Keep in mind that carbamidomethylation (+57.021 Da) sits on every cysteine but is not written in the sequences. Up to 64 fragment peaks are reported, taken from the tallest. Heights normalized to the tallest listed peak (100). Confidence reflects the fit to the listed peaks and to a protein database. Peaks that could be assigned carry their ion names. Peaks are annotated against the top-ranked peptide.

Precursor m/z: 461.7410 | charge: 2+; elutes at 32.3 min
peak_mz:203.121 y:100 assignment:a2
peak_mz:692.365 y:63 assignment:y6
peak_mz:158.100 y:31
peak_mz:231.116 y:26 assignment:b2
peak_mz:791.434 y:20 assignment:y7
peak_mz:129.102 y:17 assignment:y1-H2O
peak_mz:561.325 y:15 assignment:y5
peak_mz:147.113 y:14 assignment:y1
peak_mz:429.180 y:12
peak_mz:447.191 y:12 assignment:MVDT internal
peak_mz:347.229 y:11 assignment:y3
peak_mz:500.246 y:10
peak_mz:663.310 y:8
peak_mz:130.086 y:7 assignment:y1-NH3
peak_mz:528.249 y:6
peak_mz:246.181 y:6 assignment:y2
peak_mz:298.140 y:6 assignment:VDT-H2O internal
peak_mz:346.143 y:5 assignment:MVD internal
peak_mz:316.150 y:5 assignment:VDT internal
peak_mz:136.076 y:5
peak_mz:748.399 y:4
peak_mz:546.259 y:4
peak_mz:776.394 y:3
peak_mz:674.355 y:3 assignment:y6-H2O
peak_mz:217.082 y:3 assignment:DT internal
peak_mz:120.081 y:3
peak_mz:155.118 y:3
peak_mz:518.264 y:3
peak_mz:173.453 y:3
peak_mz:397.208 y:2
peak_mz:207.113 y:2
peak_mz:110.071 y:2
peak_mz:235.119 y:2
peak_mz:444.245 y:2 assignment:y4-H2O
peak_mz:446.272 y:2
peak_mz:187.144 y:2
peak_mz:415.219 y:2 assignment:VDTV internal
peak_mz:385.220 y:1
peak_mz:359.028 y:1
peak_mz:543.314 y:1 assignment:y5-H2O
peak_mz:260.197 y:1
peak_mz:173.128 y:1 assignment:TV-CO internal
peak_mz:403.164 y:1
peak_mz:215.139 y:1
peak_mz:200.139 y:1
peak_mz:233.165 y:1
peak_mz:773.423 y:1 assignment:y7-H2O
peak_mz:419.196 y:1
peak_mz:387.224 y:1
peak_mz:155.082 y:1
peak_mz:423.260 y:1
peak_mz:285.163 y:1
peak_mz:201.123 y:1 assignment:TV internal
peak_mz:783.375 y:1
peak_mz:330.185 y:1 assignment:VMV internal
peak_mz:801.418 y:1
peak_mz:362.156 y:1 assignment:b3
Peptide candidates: {"MVMVDTVK": 0.99}
Theoretical neutral mass: 921.4664 Da
Precursor mass error: +1.2 ppm
Bond coverage: 6 of 7
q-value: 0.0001
From protein: Manganese/zinc/iron chelate uptake transporter (MZT) family, periplasmic-binding protein (SMUL_0188, A0AA86DYA4)
Position in protein: 94-101
Residues the ladder does not order: V4-D5

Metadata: The study covers Sulfurospirillum multivorans and Sulfurospirillum cavolei NBRC 109482. Proteomics of Sulfurospirillum multivorans and Sulfurospirillum cavolei to study fermentative hydrogen production. Cells were grown on pyruvate alone (fermentation) or pyruvate with fumarate as electron acceptor (respiration), and their proteomes were compared to identify the hydrogenase and enzymes involved in fermentation. The sample: material: cells; extract: crude extract, short SDS gel cleanup. Protease used: trypsin. Acquired on Orbitrap Fusion with HCD.